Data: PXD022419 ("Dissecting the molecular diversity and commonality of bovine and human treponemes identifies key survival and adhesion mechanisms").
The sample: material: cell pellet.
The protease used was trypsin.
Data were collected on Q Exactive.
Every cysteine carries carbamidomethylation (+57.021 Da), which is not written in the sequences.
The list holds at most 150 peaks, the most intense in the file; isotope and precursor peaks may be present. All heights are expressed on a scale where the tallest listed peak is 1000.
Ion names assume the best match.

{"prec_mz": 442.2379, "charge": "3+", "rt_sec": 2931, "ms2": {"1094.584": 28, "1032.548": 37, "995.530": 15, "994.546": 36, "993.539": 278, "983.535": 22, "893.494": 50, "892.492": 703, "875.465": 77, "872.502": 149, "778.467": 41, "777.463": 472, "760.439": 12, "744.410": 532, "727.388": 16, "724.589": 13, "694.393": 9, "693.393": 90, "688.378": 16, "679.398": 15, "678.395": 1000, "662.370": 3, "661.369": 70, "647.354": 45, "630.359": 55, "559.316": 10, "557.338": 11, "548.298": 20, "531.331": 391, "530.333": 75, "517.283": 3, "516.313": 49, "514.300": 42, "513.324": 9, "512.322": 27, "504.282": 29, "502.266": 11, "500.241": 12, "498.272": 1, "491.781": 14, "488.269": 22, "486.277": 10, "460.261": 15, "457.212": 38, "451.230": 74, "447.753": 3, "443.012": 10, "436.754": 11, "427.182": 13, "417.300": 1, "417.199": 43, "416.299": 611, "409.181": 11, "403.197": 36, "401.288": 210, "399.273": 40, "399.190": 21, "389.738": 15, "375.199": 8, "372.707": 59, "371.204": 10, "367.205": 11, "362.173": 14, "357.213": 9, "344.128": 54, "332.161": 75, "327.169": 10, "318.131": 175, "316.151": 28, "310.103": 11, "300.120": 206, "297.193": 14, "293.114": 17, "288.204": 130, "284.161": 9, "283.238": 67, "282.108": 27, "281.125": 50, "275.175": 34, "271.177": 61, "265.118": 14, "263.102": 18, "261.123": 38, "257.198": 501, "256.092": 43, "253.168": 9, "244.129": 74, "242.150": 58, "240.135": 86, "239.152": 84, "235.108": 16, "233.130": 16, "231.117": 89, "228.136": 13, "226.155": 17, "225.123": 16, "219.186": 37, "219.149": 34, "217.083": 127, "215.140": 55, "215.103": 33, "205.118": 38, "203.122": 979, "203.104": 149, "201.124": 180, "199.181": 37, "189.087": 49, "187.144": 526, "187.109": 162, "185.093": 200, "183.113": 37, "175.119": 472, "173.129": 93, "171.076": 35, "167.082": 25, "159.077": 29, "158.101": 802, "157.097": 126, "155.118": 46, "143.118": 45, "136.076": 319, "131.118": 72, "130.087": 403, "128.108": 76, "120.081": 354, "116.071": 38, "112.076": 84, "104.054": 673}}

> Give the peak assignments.
175.119 -> y1, 288.204 -> y2, 416.299 -> y3, 531.331 -> y4, 678.395 -> y5, 777.463 -> y6, 892.492 -> y7, 993.539 -> y8, 1094.584 -> y9, 231.117 -> b2, 332.161 -> b3, 271.177 -> y2-NH3, 399.273 -> y3-NH3, 514.300 -> y4-NH3, 661.369 -> y5-NH3, 760.439 -> y6-NH3, 875.465 -> y7-NH3, 488.269 -> y8-H2O++, 203.122 -> a2, 173.129 -> int VT-CO, 183.113 -> int VT-H2O, 185.093 -> int TT-H2O, 187.109 -> int DV-CO, 189.087 -> int TD-CO, 201.124 -> int VT, 203.104 -> int TT, 215.103 -> int DV, 217.083 -> int TD, 235.108 -> int FD-CO, 244.129 -> int DK, 263.102 -> int FD, 300.120 -> int TTD-H2O, 316.151 -> int TDV, 318.131 -> int TTD, 357.213 -> int DKL, 362.173 -> int DVF, 417.199 -> int VTTD, 504.282 -> int FDKL, 104.054 -> imm(M), 120.081 -> imm(F), 417.300 -> y3 13C, 662.370 -> y5-NH3 13C, 679.398 -> y5 13C, 778.467 -> y6 13C, 893.494 -> y7 13C, 994.546 -> y8 13C

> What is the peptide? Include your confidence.
MVTTDVFDKLR, probability 0.99
Likely co-fragmented peptide: KPYAAVYEILR, charge 3, m/z 441.59; its peaks: 226.155 -> b2, 401.288 -> y3, 530.333 -> y4, 630.359 -> b6, 693.393 -> y5